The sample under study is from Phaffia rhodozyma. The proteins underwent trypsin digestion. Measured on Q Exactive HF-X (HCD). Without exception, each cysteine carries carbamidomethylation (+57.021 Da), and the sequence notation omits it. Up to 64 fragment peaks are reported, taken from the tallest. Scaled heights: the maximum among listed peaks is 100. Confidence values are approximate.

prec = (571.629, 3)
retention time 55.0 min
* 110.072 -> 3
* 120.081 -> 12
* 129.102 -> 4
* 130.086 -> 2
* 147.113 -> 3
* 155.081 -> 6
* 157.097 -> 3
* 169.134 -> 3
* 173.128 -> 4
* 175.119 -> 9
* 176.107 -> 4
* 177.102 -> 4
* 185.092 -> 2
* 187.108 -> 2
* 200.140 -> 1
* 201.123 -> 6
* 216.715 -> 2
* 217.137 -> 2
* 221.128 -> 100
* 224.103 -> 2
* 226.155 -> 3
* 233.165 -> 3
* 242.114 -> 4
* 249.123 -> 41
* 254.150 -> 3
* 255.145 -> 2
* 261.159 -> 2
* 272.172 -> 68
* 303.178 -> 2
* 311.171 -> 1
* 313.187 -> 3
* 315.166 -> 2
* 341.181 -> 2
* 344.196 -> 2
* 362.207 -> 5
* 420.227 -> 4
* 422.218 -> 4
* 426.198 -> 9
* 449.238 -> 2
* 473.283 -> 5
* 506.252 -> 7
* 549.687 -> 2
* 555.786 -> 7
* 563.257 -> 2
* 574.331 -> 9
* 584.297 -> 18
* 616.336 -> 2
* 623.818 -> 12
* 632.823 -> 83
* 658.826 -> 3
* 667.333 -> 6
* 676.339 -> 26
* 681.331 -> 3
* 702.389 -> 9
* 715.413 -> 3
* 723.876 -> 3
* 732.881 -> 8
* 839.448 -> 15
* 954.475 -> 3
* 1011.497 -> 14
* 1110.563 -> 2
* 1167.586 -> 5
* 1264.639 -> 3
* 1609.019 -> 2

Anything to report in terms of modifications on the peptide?
No, none to report.

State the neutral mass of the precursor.
Taking the proton mass 1.00728 off the m/z and then multiplying by 3 gives 1711.865 Da.

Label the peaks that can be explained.
175.119: y1+ +R | 303.178: y2+ +Q | 473.283: y4+ +GL | 574.331: y5+ +T | 839.448: y7+ +HQ | 420.227: y7++ | 954.475: y8+ +D | 1110.563: y10+ +VG | 555.786: y10++ | 1167.586: y11+ +G | 584.297: y11++ | 1264.639: y12+ +P | 632.823: y12++ | 676.339: y13++ +S | 732.881: y14++ +L | 249.123: b2+ +TF | 362.207: b3+ +L | 449.238: b4+ +S | 702.389: b7+ +PGV | 1011.497: b10+ +GDH | 506.252: b10++ | 623.818: y12-H2O++ | 667.333: y13-H2O++ | 723.876: y14-H2O++ | 344.196: b3-H2O+ | 221.128: a2+ | 129.102: int. GV-CO | 155.081: int. PG | 157.097: int. GV | 173.128: int. LS-CO | 185.092: int. SP | 201.123: int. LS | 224.103: int. SPG-H2O | 233.165: int. FL-CO | 242.114: int. SPG | 254.150: int. PGV | 261.159: int. FL | 311.171: int. PGVG | 341.181: int. SPGV | 426.198: int. PGVGD | 563.257: int. PGVGDH | 110.072: immonium H | 120.081: immonium F

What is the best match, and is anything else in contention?
TFLSPGVGDHQTGLQR
Match confidence: confident, 99%

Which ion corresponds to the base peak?
m/z 221.128 = a2+; the first 2 residues (TF), charge 1+, minus CO.